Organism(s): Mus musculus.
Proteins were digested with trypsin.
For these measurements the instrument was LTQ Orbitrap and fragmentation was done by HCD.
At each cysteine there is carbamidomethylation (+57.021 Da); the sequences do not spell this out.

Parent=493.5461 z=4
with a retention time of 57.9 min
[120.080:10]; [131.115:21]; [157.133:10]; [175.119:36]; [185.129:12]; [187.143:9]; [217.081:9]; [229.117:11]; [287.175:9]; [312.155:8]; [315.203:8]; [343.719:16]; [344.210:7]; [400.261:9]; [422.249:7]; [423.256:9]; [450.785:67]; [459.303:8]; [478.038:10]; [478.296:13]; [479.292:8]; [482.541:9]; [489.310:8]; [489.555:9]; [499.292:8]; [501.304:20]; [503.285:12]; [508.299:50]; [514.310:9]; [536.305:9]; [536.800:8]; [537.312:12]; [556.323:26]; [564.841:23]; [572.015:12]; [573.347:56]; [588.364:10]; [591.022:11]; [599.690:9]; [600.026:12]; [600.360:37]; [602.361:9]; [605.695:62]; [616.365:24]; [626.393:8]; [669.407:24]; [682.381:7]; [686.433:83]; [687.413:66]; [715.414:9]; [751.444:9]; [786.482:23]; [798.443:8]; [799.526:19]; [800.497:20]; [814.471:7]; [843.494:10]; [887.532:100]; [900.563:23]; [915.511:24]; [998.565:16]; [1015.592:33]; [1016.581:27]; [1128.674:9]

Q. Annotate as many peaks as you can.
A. y_1 +R at 175.119, y_3 +QK[Dimethyl] at 459.303, y_4 +N at 573.347, y_4(2+) at 287.175, y_5 +I at 686.433, y_5(2+) at 343.719, y_6(2+) +I at 400.261, y_7 +T at 900.563, y_7(2+) at 450.785, y_8 +D at 1015.592, y_8(2+) at 508.299, y_9 +I at 1128.674, y_9(2+) at 564.841, y_10(2+) +A at 600.360, y_15(3+) at 572.015, y_16(3+) +T at 605.695, b_8 at 843.494, b_8(2+) at 422.249, b_10(2+) +ID at 536.305, b_16(3+) at 599.690, y_4-17 at 556.323, y_5-17 at 669.407, y_8-17 at 998.565, y_8-18(2+) at 499.292, internal IA-28 at 157.133, internal IA at 185.129, internal DT at 217.081, internal ID at 229.117, internal TGK[Dimethyl] at 315.203, b_16(3+) iso1 at 600.026

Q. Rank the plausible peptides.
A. [Dimethyl]-QTGK[Dimethyl]TSIAIDTIINQK[Dimethyl]R 0.90

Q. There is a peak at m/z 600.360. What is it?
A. That peak, m/z 600.360, is y_10(2+): the last 10 residues (AIDTIINQKR), charge 2+.

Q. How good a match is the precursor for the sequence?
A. The calculated m/z is 493.5454, so the error is +1.5 ppm.

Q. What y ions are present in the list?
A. y1, y3, y4, y5, y6, y7, y8, y9, y10, y15 and y16.

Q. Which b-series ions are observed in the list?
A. b8, b10 and b16.